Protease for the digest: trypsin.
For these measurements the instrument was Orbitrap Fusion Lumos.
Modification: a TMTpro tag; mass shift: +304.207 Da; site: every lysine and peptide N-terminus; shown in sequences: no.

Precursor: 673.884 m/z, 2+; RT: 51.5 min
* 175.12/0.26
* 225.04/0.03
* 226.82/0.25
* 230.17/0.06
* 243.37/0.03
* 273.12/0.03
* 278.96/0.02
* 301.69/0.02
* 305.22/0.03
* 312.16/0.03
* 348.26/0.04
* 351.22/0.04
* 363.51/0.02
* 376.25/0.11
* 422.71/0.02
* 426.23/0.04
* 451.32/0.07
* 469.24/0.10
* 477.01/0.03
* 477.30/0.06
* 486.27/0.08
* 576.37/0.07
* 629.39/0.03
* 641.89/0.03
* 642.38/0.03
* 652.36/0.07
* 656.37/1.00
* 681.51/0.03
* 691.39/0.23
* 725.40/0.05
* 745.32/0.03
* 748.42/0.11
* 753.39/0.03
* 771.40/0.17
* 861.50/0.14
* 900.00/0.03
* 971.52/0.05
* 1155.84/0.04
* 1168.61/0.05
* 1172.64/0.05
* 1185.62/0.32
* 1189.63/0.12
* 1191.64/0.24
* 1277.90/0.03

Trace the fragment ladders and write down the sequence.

At charge 2+, a precursor m/z of 673.884 gives a neutral mass of 1345.753 Da.

The y ions, taken from the C-terminus, build up from water plus a proton (19.018):
y1 175.12: +156.10 = R
y ion 486.27: +311.15 = an unread stretch
y ion 656.37: +170.10 = a gap, perhaps A + V, or G + L/I
y ion 771.40: +115.03 = perhaps D
y ion 971.52: +200.12 = a gap, perhaps L/I + S, or T + V
Delta mass, final y ion to intact peptide (MH+): 375.24 = A with the terminal +304.21

The b series is read from the N-terminus and starts from a proton (1.007):
b1 376.25: +375.24 = A with the terminal +304.21
b2 477.30: +101.05 = T
b3 576.37: +99.07 = V
b4 691.39: +115.02 = perhaps D
b5 748.42: +57.03 = G
b6 861.50: +113.08 = L/I
b ion 1172.64: +311.14 = an unread stretch
Mass difference, last b ion to MH+ minus H2O: 156.11 = R

Partial sequence: ATV[gap 115.02]GL[gap 311.14]R. Each L may be isoleucine.

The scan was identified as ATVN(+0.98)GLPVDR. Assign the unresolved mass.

N(+0.98) weighs 115.027, for the gap of 115.02.
PVD weighs 311.148, for the gap of 311.14.
Peptide mass: 1345.753 Da (calculated).

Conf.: very strong
Peaks accounted for: {"175.12": "y1+", "273.12": "y2-NH3+", "305.22": "cleaved tag", "312.16": "int(PVD)", "348.26": "a1+", "376.25": "b1+", "469.24": "y4-NH3+", "477.30": "b2+", "486.27": "y4+", "576.37": "b3+", "656.37": "y6+", "691.39": "b4+", "748.42": "b5+", "753.39": "y7-H2O+", "771.40": "y7+", "861.50": "b6+", "971.52": "y9+", "1172.64": "b9+"}